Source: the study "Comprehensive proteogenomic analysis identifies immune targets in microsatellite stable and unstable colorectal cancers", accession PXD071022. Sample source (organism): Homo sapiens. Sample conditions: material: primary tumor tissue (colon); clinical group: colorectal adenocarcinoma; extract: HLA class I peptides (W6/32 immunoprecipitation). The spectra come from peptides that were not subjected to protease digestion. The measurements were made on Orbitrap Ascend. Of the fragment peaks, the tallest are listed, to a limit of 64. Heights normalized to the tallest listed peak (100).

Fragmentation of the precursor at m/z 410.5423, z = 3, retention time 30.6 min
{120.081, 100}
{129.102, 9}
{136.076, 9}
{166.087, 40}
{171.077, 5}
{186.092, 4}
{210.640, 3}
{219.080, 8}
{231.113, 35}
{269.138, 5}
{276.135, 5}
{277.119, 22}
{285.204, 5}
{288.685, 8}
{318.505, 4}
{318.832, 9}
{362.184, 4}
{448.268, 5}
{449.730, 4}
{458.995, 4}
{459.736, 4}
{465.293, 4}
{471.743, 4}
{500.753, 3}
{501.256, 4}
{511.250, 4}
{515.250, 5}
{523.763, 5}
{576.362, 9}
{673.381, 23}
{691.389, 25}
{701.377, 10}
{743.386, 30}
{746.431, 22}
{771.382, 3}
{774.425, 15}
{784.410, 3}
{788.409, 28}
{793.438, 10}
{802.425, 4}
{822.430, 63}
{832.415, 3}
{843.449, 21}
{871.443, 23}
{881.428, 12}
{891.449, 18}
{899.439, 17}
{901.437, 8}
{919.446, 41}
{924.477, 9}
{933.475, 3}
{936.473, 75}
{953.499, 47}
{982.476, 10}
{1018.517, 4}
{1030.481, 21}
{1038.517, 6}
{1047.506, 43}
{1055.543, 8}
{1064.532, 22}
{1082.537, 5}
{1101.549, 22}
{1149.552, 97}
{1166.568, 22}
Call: RKYKDMNQF
Confidence in the match: very strong
Next best: none
Modified residues: none
Elemental formula: C54H84N16O15S
Monoisotopic mass: 1228.6023 Da
Intensity explained: 46%
Backbone bonds with an ion: 7 of 8
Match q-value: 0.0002
Source protein: Vigilin (HDLBP, Q00341)
Residues: 87-95
Observed mass: 1228.605 Da
Order not shown by the fragments: R1-K2
Interpreted peaks:
m/z 120.081: imm F
m/z 136.076: imm Y
m/z 166.087: y1
m/z 276.135: y2-H2O
m/z 277.119: y2-NH3
m/z 285.204: b2
m/z 288.685: b4 2+
m/z 448.268: b3
m/z 459.736: b7-H2O 2+
m/z 523.763: b8-H2O 2+
m/z 576.362: b4
m/z 673.381: b5-H2O
m/z 691.389: b5
m/z 822.430: b6
m/z 919.446: b7-NH3
m/z 936.473: b7
m/z 1047.506: b8-NH3
m/z 1064.532: b8